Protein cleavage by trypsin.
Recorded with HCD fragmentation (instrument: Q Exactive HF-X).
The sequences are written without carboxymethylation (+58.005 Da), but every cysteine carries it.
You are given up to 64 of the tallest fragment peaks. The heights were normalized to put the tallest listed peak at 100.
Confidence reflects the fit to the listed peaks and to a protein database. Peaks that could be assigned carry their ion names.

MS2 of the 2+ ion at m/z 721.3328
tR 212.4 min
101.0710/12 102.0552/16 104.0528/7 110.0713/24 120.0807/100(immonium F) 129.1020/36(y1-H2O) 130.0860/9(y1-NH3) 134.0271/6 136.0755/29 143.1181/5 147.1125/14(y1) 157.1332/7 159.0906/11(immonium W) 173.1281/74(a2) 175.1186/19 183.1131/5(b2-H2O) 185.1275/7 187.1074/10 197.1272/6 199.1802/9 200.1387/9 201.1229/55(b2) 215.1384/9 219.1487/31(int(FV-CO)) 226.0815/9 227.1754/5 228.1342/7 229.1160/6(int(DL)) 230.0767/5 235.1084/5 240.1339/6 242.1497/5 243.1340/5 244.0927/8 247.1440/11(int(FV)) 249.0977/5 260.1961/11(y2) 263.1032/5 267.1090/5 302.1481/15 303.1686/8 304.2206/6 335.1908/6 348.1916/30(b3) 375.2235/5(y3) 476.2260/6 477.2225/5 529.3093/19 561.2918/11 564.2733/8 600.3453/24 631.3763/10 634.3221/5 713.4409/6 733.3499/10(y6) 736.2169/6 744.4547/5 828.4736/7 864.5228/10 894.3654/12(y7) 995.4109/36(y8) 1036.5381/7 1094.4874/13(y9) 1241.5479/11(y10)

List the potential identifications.
  SIFVTCGDWDLK	90%

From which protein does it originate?
ERI1 exoribonuclease 3 (Eri3, Q8C460, Mus musculus), residues 240 to 251; number of other genes with the same peptide: 1.

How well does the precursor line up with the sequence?
Theoretical m/z = 721.3370, thus error = -5.9 ppm.

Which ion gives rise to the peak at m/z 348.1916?
The peak at m/z 348.1916 is the ion b3, which here means the first 3 residues (SIF), charge 1+.

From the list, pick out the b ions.
b2 and b3.